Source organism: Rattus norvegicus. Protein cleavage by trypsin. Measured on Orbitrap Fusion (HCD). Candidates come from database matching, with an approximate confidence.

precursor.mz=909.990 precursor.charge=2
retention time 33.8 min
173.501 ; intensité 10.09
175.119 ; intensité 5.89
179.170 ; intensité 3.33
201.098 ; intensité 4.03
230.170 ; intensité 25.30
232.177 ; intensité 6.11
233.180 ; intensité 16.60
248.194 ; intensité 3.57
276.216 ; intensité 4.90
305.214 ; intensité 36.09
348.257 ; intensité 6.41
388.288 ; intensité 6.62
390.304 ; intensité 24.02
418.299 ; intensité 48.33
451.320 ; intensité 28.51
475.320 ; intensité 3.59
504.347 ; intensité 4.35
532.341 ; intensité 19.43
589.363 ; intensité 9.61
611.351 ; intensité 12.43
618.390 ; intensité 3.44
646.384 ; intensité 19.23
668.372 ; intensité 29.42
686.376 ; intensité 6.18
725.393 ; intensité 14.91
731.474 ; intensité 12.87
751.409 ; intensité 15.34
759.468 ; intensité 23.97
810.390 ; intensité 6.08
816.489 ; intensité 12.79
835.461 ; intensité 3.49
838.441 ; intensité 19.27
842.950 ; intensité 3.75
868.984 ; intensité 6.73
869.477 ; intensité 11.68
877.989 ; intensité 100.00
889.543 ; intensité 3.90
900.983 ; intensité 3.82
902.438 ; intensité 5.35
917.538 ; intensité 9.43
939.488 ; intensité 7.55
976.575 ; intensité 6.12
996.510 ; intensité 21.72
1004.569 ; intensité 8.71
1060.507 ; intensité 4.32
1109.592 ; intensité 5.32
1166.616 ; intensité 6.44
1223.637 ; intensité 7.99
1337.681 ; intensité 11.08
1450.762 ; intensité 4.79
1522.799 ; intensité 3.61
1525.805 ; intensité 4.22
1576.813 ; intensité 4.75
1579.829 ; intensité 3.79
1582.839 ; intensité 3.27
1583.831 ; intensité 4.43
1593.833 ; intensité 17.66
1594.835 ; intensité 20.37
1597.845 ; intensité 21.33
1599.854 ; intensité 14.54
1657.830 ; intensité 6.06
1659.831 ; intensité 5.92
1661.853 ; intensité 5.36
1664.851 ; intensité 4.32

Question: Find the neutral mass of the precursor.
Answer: 1817.965 Da, calculated as (m/z − 1.00728) × 2.

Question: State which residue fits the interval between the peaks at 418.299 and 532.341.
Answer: A gap of 114.042 fits asparagine (N), residue mass 114.043.

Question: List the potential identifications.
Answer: [TMTpro]-LNGGLGTSM[Oxidation]GC[Carbamidomethyl]K[TMTpro], 99%

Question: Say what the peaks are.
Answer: 305.214 [intact tag], 390.304 [a1], 418.299 [b1], 451.320 [y1], 504.347 [a2], 532.341 [b2], 589.363 [b3], 611.351 [y2], 618.390 [a4], 646.384 [b4], 668.372 [y3], 731.474 [a5], 751.409 [y4-CH4SO], 759.468 [b5], 816.489 [b6], 838.441 [y5-CH4SO], 877.989 [precursor-CH4SO++], 889.543 [a7], 900.983 [precursor-H2O++], 902.438 [y5], 917.538 [b7], 939.488 [y6-CH4SO], 976.575 [a8], 996.510 [y7-CH4SO], 1004.569 [b8], 1060.507 [y7], 1109.592 [y8-CH4SO], 1166.616 [y9-CH4SO], 1223.637 [y10-CH4SO], 1337.681 [y11-CH4SO]

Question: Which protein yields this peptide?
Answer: UTP--glucose-1-phosphate uridylyltransferase (Ugp2, A0A9K3Y8H8), residues 113 to 124.